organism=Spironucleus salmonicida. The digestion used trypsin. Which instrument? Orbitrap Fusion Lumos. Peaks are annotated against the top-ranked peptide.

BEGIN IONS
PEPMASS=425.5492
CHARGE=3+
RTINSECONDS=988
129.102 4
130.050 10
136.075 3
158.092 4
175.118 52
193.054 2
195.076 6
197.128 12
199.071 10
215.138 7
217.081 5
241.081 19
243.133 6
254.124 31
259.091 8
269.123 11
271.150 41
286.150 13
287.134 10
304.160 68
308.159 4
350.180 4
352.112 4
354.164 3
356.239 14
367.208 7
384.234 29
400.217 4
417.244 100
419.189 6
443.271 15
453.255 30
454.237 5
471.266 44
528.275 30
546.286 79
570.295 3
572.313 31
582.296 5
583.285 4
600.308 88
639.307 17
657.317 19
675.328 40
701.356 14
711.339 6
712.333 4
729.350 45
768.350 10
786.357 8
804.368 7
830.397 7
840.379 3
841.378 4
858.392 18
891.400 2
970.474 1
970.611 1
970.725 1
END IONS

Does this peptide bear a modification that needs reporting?
No, none.

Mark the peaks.
m/z 175.118: y1
m/z 304.160: y2
m/z 417.244: y3
m/z 546.286: y4
m/z 675.328: y5
m/z 804.368: y6
m/z 891.400: y7
m/z 271.150: b2
m/z 384.234: b3
m/z 471.266: b4
m/z 600.308: b5
m/z 729.350: b6
m/z 858.392: b7
m/z 158.092: y1-NH3
m/z 286.150: y2-H2O
m/z 287.134: y2-NH3
m/z 400.217: y3-NH3
m/z 528.275: y4-H2O
m/z 657.317: y5-H2O
m/z 786.357: y6-H2O
m/z 254.124: b2-NH3
m/z 367.208: b3-NH3
m/z 453.255: b4-H2O
m/z 454.237: b4-NH3
m/z 582.296: b5-H2O
m/z 583.285: b5-NH3
m/z 711.339: b6-H2O
m/z 840.379: b7-H2O
m/z 356.239: a3
m/z 443.271: a4
m/z 572.313: a5
m/z 701.356: a6
m/z 830.397: a7
m/z 199.071: int SE-H2O
m/z 215.138: int EI-CO
m/z 217.081: int SE
m/z 241.081: int EE-H2O
m/z 243.133: int EI
m/z 259.091: int EE

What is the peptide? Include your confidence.
#1 NRLSEEEIER (prob. 99%)

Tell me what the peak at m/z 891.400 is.
m/z: 891.400 | Ion: y7 | Description: the last 7 residues (SEEEIER), charge 1+

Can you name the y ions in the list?
y1, y2, y3, y4, y5, y6 and y7.

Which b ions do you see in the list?
b2, b3, b4, b5, b6 and b7.